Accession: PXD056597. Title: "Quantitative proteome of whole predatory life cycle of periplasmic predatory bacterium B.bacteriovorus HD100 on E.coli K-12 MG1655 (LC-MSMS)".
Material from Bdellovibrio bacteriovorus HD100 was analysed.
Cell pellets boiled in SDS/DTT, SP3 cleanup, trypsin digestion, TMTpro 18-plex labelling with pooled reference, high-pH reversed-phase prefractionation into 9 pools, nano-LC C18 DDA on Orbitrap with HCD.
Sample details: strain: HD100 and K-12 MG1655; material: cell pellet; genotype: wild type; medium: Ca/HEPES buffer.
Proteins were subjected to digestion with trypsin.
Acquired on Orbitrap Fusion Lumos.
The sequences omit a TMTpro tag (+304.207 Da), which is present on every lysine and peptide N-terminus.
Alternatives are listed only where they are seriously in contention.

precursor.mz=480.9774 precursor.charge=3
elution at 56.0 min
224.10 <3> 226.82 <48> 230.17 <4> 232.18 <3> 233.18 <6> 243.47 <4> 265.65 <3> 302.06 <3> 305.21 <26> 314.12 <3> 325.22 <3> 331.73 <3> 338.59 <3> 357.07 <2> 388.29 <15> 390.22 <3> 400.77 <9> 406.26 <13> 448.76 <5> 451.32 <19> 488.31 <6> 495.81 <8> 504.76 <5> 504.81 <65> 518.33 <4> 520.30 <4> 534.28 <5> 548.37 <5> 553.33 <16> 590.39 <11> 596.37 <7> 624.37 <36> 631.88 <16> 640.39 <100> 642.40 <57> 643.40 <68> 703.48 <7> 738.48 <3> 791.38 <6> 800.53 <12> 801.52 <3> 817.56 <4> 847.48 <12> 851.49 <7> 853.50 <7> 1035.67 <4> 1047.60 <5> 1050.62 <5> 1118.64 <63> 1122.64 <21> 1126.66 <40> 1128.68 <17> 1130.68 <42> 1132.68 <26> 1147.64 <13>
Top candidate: TFAPLRK
Confidence: fair, 80%
Alternative assignments: nothing close
Peak labels:
224.10 <3>[unassigned] 226.82 <48>[unassigned] 230.17 <4>[unassigned] 232.18 <3>[unassigned] 233.18 <6>[unassigned] 243.47 <4>[unassigned] 265.65 <3>[unassigned] 302.06 <3>[unassigned] 305.21 <26>[intact tag] 314.12 <3>[unassigned] 325.22 <3>[unassigned] 331.73 <3>[unassigned] 338.59 <3>[unassigned] 357.07 <2>[unassigned] 388.29 <15>[unassigned] 390.22 <3>[unassigned] 400.77 <9>[y4-NH3(2+)] 406.26 <13>[b1] 448.76 <5>[unassigned] 451.32 <19>[y1] 488.31 <6>[unassigned] 495.81 <8>[b6(2+)] 504.76 <5>[unassigned] 504.81 <65>[unassigned] 518.33 <4>[y6(2+)] 520.30 <4>[unassigned] 534.28 <5>[unassigned] 548.37 <5>[unassigned] 553.33 <16>[b2] 590.39 <11>[y2-NH3] 596.37 <7>[a3] 624.37 <36>[b3] 631.88 <16>[unassigned] 640.39 <100>[unassigned] 642.40 <57>[unassigned] 643.40 <68>[unassigned] 703.48 <7>[y3-NH3] 738.48 <3>[unassigned] 791.38 <6>[unassigned] 800.53 <12>[y4-NH3] 801.52 <3>[unassigned] 817.56 <4>[y4] 847.48 <12>[unassigned] 851.49 <7>[unassigned] 853.50 <7>[unassigned] 1035.67 <4>[y6] 1047.60 <5>[unassigned] 1050.62 <5>[unassigned] 1118.64 <63>[unassigned] 1122.64 <21>[unassigned] 1126.66 <40>[unassigned] 1128.68 <17>[unassigned] 1130.68 <42>[unassigned] 1132.68 <26>[unassigned] 1147.64 <13>[unassigned]